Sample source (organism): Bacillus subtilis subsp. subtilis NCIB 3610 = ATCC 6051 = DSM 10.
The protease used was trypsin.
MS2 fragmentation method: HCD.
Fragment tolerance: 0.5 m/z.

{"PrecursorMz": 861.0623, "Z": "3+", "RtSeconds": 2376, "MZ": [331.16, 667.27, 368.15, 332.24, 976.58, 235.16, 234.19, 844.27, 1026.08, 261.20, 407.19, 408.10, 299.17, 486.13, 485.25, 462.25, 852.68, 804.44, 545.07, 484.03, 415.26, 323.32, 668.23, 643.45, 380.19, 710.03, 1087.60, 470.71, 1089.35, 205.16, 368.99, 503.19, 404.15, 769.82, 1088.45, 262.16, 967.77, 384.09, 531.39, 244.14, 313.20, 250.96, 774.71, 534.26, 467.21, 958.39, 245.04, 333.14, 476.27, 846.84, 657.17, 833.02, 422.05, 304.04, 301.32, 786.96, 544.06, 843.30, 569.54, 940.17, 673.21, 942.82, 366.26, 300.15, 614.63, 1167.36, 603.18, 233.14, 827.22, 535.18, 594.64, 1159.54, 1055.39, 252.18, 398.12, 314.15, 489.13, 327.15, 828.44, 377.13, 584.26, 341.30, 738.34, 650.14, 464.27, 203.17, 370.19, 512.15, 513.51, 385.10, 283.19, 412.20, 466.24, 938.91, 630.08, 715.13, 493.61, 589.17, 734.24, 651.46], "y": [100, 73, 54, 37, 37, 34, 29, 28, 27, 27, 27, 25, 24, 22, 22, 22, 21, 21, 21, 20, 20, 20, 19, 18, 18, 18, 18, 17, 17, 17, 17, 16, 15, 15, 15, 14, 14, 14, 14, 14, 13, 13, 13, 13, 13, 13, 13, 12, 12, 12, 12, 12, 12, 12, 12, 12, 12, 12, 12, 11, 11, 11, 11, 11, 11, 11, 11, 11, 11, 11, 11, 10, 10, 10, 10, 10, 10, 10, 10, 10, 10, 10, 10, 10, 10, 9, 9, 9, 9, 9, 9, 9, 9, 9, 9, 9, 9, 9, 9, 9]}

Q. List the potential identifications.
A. FGYYVTESSEHNAEYHPYFIK
Confidence in the match: 0.99
Alternatives: none

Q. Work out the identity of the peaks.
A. 407.19 y3, 667.27 y5, 804.44 y6, 1167.36 y9, 710.03 y11^2, 976.58 y16^2, 1026.08 y17^2, 205.16 b2, 368.15 b3, 368.99 b3 13C, 668.23 y5 13C

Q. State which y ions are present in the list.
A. y3, y5, y6, y9, y11, y16 and y17.

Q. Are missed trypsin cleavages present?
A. Zero missed sites.

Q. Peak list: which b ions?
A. b2 and b3.